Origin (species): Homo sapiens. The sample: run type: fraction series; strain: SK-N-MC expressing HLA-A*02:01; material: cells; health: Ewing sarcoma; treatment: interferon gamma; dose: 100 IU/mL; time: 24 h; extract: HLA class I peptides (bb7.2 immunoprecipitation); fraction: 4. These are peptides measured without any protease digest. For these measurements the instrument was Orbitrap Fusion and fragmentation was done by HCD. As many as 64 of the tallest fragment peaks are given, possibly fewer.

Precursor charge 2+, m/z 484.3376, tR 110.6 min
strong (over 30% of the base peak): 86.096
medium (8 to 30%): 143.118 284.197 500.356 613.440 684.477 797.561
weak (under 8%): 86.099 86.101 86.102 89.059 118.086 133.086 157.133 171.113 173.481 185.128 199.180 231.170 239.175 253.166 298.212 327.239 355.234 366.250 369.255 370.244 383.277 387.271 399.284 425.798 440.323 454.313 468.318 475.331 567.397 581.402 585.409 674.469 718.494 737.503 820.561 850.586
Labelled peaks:
y2: 231.17
y3: 387.27
y4: 500.36
y5: 613.44
y6: 684.48
y7: 797.56
y7(2+): 399.28
b2: 171.11
b3: 284.20
b4: 355.23
b5: 468.32
b6: 581.40
b7: 737.50
b7(2+): 369.26
y3-17: 370.24
a2: 143.12
a4: 327.24
a5: 440.32
p-18(2+): 475.33
int(LA-28): 157.13
int(LA): 185.13
int(ILA): 298.21
int(ILR): 383.28
int(AILR): 454.31
Imm-L/I: 86.10
Rank 1: GILAILRVL - 0.99
Molecular formula: C46H86N12O10
Calculated mass: 966.6590 Da
Precursor mass error: +1.7 ppm
Share of listed intensity explained: 87%
Backbone bonds with an ion: 6 of 8
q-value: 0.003
Protein: Huntingtin (HTT, P42858)
Residues whose order the peaks leave open: G1-I2, V8-L9